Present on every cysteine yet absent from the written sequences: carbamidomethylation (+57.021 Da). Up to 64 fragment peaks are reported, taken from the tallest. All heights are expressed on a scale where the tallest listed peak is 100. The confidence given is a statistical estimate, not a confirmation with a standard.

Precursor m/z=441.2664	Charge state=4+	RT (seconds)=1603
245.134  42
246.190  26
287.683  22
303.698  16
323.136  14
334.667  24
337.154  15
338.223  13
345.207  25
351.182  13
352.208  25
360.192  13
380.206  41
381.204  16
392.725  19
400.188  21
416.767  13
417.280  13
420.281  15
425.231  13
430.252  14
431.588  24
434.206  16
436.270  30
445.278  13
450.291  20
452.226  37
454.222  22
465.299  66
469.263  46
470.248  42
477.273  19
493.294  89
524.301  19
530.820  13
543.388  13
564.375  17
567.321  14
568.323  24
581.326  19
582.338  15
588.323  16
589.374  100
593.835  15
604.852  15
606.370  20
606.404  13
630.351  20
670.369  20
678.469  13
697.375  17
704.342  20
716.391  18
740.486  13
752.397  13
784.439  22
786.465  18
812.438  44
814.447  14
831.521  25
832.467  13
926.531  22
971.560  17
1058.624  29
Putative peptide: VLGKGHLPENKPFVVK [toss-up]
Annotated peaks: 589.374 (y5), 831.521 (y7 +NK)

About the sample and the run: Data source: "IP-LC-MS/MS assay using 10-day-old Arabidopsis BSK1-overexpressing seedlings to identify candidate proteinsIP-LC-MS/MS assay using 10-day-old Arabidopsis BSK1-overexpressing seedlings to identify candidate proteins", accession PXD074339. Taxon: Arabidopsis thaliana. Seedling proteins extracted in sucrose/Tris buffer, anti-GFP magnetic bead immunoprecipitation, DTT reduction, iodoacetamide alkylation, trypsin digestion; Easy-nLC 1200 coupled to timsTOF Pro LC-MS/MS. Recorded for this sample: material: seedlings; time: 10 days; extract: anti-GFP immunoprecipitation. The sample was digested using trypsin. How were the spectra acquired? On timsTOF Pro, using CID.